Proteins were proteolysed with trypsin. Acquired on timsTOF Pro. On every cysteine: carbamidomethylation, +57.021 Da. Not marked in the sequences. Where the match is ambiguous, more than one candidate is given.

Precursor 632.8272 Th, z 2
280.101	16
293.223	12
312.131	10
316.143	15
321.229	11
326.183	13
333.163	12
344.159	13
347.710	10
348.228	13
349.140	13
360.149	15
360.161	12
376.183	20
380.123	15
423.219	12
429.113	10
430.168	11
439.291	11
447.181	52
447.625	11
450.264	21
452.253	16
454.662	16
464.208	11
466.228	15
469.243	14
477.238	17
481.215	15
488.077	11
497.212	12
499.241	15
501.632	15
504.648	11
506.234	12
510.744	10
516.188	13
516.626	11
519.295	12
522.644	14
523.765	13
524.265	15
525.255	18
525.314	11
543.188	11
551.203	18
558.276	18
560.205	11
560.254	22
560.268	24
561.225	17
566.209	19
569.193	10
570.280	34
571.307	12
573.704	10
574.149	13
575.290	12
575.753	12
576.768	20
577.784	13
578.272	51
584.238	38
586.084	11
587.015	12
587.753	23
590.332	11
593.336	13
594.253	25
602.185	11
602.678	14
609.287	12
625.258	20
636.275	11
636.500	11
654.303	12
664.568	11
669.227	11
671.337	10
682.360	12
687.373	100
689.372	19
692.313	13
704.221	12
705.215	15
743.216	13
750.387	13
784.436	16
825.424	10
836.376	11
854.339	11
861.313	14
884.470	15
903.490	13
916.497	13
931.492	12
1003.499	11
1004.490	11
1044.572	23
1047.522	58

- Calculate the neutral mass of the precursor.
  1263.640 Da, from (m/z − 1.00728) × 2.

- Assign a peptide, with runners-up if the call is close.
  YGQKPLPFDSL
Estimated probability: 0.99
Other candidates: n/a

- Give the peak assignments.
  - y_4, 481.215
- y_5, 578.272
- y_8, 916.497
- y_9, 1044.572
- b_3, 349.140
- b_4, 477.238
- b_6, 687.373
- b_7, 784.436
- b_8, 931.492
- b_9++, 523.765
- y_3-H2O, 316.143
- y_5-H2O, 560.268
- b_10-H2O++, 558.276
- b_9++ M+1, 524.265

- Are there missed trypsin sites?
  No missed sites.

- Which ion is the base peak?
  mz=687.373; ion=b_6; description=the first 6 residues (YGQKPL), charge 1+

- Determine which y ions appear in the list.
  y4, y5, y8 and y9.

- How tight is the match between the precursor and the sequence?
  The error is -8.0 ppm, given a calculated m/z of 632.8322.